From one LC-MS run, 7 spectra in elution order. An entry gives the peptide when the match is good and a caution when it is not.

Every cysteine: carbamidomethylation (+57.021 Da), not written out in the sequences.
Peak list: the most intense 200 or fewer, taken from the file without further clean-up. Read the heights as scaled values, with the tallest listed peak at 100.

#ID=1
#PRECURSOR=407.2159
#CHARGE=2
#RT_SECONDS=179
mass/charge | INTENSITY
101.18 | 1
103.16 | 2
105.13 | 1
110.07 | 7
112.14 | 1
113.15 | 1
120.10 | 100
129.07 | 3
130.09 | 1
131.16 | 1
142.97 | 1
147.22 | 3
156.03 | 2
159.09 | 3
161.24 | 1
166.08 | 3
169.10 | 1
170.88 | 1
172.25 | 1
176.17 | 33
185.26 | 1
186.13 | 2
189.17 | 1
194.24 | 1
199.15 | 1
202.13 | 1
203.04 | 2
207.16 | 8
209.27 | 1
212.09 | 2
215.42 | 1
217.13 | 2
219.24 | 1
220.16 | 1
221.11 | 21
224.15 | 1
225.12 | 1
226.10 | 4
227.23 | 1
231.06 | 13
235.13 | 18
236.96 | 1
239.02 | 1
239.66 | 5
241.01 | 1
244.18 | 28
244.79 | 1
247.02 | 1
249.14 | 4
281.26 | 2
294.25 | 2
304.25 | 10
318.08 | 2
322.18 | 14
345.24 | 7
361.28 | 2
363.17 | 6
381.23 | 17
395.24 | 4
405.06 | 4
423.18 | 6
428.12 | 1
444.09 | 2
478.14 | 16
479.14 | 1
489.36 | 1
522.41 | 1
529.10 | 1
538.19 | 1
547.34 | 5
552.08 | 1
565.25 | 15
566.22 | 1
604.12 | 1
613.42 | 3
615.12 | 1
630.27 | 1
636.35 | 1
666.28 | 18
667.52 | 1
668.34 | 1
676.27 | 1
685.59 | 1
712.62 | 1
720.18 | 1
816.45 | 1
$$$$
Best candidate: FTSPHPK [98%]
Labelled peaks:
147.22: y1+
244.18: y2+
381.23: y3+
478.14: y4+
239.66: y4++
565.25: y5+
666.28: y6+
249.14: b2+
129.07: y1-H2O+
226.10: y2-H2O+
363.17: y3-H2O+
547.34: y5-H2O+
231.06: b2-H2O+
221.11: a2+
110.07: H immonium
479.14: y4+ isotope
566.22: y5+ isotope

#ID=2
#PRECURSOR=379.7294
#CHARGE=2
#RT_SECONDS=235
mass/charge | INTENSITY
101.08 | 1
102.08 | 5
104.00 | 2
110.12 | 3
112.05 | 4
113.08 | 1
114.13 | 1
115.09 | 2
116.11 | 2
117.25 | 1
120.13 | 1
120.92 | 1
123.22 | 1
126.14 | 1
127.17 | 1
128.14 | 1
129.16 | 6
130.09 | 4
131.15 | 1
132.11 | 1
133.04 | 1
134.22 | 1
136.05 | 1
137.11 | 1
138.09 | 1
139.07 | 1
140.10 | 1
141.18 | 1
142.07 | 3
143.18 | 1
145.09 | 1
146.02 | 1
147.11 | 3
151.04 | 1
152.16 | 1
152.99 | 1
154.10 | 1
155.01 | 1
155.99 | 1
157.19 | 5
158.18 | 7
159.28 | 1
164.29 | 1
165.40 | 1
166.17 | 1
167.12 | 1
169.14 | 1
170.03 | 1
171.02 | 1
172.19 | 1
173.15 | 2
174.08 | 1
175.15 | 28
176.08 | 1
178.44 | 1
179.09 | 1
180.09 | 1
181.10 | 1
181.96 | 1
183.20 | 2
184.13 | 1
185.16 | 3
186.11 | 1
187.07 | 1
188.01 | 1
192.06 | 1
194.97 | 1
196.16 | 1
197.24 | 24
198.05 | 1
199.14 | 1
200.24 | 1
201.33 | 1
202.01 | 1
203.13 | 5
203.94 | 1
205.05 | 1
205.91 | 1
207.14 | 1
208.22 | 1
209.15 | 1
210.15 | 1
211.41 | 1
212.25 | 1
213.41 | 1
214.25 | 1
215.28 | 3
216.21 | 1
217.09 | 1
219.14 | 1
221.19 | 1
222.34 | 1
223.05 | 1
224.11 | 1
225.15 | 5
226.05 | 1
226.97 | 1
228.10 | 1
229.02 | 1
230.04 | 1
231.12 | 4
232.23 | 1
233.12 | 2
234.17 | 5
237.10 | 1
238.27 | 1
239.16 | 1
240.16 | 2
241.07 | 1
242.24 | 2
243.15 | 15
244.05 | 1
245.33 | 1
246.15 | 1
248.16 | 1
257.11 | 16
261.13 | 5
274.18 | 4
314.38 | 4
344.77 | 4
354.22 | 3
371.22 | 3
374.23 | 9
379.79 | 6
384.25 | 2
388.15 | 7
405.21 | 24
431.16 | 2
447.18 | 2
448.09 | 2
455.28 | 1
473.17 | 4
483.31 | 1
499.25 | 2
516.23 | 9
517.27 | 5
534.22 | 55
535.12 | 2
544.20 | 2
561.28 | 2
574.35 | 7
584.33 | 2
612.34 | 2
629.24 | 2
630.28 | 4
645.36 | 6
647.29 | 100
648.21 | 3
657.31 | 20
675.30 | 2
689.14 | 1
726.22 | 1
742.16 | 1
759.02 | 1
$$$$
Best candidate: no reliable match

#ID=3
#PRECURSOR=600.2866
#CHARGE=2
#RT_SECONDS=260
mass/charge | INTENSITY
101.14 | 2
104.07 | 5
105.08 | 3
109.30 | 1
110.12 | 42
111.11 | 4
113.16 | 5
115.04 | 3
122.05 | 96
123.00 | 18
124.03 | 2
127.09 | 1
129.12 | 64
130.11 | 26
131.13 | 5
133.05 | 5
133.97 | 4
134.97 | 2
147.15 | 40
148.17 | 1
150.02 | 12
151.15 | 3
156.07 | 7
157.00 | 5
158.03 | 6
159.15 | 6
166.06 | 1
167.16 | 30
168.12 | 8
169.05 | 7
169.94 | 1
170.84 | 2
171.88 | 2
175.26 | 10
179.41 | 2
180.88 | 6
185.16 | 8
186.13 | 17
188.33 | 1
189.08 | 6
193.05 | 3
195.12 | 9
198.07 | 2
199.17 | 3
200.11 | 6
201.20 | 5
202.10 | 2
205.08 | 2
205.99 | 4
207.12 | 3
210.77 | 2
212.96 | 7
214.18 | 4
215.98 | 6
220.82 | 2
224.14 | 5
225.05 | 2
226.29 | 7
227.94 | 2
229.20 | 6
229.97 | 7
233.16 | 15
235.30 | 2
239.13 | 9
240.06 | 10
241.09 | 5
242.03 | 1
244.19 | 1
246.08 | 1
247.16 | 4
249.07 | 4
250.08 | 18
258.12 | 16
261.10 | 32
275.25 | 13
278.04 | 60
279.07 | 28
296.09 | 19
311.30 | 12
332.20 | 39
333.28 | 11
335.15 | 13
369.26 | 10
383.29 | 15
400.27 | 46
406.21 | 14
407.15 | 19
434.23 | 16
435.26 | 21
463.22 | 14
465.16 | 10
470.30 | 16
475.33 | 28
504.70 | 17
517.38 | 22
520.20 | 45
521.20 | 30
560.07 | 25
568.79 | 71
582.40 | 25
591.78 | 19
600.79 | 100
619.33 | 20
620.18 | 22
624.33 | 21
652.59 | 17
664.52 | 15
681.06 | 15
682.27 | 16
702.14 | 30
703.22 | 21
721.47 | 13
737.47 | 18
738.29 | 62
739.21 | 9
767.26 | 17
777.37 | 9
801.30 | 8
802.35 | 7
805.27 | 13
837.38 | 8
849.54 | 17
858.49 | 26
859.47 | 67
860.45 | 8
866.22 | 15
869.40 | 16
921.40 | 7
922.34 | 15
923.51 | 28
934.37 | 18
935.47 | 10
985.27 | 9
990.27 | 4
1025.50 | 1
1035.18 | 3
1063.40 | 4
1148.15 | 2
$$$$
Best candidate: no reliable match

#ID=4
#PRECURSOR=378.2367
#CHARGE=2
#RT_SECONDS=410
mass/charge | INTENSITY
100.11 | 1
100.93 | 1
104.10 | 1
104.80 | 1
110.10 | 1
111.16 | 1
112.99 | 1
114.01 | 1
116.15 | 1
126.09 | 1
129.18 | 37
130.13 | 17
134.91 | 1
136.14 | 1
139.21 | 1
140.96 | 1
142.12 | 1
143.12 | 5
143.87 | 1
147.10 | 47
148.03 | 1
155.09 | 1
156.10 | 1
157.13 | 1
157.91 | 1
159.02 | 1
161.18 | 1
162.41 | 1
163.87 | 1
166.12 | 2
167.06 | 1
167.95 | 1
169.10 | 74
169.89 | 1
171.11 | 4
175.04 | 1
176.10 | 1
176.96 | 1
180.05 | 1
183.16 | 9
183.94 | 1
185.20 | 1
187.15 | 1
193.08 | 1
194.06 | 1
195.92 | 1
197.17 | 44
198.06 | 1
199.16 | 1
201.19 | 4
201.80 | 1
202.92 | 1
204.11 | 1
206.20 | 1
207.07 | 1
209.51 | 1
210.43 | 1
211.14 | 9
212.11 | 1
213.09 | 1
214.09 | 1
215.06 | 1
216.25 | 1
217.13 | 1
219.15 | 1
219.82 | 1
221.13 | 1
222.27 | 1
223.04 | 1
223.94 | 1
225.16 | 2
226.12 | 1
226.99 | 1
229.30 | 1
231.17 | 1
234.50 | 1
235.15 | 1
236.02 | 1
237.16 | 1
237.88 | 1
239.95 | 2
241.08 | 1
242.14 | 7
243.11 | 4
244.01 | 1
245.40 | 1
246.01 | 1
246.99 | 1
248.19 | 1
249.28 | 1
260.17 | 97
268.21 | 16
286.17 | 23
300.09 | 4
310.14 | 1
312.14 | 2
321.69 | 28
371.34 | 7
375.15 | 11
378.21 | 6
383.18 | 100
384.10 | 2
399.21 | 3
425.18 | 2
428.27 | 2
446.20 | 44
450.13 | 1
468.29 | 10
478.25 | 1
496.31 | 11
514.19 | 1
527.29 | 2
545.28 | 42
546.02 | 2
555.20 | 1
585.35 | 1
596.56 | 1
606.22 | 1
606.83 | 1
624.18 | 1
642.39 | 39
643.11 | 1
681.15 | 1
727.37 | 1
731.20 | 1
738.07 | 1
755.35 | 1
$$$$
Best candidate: LPVADIK [45%]; alternatively IPVADIK [45%]
I/L variants: identical fragment masses.
Labelled peaks for the first candidate:
147.10: y1+
260.17: y2+
375.15: y3+
446.20: y4+
545.28: y5+
642.39: y6+
321.69: y6++
211.14: b2+
496.31: b5+
129.18: y1-H2O+
242.14: y2-H2O+
428.27: y4-H2O+
183.16: a2+
468.29: a5+

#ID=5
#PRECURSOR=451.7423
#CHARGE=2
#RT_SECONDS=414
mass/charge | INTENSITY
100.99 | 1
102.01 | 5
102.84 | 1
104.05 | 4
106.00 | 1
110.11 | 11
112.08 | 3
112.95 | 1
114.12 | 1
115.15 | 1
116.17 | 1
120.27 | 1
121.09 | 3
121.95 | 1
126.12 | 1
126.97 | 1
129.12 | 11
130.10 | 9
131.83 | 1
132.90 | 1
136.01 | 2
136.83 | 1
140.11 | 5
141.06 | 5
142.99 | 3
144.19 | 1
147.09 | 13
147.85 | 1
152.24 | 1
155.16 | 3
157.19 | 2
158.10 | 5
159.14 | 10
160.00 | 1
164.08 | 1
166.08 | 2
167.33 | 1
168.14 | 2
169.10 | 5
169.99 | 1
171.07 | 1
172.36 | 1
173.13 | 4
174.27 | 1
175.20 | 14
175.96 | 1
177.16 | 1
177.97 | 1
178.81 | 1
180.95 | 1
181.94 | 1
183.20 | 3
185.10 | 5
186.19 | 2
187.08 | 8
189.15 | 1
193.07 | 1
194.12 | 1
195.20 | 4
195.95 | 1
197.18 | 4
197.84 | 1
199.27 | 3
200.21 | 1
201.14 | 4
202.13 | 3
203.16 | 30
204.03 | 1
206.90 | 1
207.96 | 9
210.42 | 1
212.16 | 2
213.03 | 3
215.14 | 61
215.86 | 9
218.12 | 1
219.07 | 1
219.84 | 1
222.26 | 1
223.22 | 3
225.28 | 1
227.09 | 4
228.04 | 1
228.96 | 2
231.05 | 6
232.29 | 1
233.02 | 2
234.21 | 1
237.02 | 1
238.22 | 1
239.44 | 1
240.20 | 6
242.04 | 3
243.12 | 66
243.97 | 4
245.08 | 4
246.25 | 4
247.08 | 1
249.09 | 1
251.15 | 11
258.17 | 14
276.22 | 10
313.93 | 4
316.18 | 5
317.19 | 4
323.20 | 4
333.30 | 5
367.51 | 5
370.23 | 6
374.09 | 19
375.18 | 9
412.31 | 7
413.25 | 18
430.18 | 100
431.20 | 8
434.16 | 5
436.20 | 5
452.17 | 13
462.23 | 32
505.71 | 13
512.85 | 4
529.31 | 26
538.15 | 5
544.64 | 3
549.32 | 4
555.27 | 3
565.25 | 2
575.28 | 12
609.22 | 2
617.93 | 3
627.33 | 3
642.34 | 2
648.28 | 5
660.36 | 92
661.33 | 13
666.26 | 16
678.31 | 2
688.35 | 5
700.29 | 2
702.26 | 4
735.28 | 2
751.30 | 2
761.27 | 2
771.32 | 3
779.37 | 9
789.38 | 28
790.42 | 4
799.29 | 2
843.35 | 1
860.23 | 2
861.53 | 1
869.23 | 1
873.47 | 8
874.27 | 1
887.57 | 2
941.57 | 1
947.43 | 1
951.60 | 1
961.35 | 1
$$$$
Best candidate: LEMVPASR [90%]
Labelled peaks:
175.20: y1+
333.30: y3+
430.18: y4+
215.86: y4++
529.31: y5+
660.36: y6+
789.38: y7+
243.12: b2+
374.09: b3+
158.10: y1-NH3+
245.08: y2-NH3+
316.18: y3-NH3+
412.31: y4-H2O+
413.25: y4-NH3+
642.34: y6-H2O+
215.14: a2+
104.05: M immonium
431.20: y4+ isotope
661.33: y6+ isotope
790.42: y7+ isotope

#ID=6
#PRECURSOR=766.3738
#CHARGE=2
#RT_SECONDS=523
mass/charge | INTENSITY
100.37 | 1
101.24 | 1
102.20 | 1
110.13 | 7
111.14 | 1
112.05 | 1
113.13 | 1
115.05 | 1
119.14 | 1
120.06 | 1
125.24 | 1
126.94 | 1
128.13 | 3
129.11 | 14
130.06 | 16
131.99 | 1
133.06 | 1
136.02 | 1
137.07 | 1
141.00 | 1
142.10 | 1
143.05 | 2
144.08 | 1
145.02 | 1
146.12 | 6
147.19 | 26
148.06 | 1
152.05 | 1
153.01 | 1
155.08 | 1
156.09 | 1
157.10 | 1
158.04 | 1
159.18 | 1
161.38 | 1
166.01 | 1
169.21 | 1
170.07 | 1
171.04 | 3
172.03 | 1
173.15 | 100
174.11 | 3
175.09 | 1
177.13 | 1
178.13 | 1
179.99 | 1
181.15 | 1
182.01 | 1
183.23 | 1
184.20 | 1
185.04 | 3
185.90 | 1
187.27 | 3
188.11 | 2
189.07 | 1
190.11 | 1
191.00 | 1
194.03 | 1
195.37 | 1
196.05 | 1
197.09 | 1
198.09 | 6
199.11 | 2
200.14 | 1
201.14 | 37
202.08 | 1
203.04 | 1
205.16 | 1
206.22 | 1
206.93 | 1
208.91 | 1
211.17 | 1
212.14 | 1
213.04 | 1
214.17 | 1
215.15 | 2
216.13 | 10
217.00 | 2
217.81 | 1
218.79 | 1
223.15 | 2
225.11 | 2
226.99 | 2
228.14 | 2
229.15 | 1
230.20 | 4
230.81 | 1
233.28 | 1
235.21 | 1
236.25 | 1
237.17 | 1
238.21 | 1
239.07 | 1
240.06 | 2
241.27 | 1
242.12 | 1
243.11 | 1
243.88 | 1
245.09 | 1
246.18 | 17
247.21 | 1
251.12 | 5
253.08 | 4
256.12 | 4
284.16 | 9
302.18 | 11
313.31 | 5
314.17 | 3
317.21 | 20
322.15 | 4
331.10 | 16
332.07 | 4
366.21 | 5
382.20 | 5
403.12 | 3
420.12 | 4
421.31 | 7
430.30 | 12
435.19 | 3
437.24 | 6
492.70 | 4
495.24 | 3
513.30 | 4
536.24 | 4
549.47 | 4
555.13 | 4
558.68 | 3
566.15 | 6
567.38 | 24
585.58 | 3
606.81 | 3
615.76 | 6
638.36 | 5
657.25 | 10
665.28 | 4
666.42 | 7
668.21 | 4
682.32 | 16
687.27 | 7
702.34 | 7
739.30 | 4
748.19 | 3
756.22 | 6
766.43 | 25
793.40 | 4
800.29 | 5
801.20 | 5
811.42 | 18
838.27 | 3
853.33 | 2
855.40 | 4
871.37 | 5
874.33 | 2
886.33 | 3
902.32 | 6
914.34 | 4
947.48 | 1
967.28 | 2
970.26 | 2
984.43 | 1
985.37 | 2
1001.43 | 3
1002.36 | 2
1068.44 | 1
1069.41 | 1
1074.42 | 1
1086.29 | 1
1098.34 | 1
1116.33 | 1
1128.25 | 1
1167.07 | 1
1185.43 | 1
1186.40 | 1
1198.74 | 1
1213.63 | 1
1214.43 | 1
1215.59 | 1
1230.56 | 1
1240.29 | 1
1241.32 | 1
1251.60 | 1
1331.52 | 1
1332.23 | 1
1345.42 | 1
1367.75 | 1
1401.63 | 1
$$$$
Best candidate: not identified

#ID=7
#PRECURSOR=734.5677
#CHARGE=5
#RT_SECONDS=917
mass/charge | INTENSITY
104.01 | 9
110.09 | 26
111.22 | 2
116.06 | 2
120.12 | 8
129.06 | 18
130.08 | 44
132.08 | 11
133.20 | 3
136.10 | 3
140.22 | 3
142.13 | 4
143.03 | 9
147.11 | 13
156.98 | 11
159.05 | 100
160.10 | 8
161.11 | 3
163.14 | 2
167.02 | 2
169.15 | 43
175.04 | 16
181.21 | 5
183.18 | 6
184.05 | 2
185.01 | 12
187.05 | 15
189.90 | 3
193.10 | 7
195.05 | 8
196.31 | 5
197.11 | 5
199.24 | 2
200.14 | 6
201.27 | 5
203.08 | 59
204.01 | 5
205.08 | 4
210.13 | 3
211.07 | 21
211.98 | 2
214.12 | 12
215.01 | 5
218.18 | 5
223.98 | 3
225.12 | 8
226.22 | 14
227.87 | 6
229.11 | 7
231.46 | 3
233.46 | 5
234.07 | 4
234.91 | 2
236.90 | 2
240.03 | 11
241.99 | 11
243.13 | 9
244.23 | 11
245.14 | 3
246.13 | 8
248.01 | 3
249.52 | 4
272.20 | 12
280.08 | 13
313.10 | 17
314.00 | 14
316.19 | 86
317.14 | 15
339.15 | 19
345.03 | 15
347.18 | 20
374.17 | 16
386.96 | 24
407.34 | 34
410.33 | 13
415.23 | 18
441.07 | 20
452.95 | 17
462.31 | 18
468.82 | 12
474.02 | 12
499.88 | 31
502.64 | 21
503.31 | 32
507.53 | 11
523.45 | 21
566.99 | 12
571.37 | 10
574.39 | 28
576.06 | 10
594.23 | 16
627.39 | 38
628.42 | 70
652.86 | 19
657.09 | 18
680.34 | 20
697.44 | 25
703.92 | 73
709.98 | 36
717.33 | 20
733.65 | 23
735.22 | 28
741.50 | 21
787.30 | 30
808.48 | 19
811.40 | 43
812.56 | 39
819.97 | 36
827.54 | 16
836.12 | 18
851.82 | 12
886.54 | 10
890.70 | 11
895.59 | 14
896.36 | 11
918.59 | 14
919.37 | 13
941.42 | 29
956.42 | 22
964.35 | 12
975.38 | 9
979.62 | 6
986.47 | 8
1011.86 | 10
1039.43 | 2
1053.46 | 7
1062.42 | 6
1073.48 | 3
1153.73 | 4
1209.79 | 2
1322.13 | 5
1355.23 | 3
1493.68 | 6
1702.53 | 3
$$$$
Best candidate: unidentified

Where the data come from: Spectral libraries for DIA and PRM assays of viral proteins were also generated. Peptides were generated by digestion with trypsin. Instrument of acquisition: Orbitrap Fusion Lumos. Expect fragment mass errors of up to 0.5 m/z.